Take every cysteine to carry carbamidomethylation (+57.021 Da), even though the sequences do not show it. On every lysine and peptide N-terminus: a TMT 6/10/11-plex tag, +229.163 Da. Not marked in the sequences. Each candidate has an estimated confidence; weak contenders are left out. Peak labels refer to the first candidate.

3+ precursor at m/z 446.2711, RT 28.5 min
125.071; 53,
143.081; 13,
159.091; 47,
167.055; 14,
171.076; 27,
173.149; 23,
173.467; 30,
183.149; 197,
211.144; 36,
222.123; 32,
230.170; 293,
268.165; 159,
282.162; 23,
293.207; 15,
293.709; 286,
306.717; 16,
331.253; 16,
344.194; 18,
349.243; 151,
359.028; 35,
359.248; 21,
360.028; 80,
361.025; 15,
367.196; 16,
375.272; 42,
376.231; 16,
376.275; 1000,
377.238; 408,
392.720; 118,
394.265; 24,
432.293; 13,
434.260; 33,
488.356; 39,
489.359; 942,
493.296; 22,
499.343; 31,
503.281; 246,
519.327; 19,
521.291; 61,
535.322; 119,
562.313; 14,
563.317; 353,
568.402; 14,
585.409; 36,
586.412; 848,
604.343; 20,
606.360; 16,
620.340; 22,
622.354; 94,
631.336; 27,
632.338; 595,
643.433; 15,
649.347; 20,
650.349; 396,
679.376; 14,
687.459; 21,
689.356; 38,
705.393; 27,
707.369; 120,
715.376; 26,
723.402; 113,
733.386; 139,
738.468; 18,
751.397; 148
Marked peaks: 376.275 y(1)+, 489.359 y(2)+, 586.412 y(3)+, 293.709 y(3)++, 687.459 y(4)+, 377.238 b(1)+, 563.317 b(2)+, 650.349 b(3)+, 751.397 b(4)+, 359.248 y(1)-NH3+, 568.402 y(3)-H2O+, 632.338 b(3)-H2O+, 733.386 b(4)-H2O+, 349.243 a(1)+, 535.322 a(2)+, 622.354 a(3)+, 723.402 a(4)+, 183.149 int PL-CO, 211.144 int PL, 159.091 W immonium, 230.170 whole tag
Peptide call: FWSTPLK
Estimated probability: 99%
Formula: C60[13C]8H103N11[15N]2O14
Theoretical neutral mass: 1335.7957 Da
Mass error: -3.1 ppm
Bond coverage: 6 of 6
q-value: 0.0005
Observed mass: 1335.791 Da
Order taken from the database: none

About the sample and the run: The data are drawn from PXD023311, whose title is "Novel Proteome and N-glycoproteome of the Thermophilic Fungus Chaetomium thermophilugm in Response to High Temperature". Taxonomy: Thermochaetoides thermophila. Experimental condition: strain: CGMCC 3.17990; material: mycelium; medium: CCM medium; time: 3 days growth; temperature: 30, 50 and 55 °C mixed in one TMT set; fraction: 16. Digestion of the proteins employed trypsin. The mass spectrometer used was Q Exactive Plus, with HCD as the fragmentation method.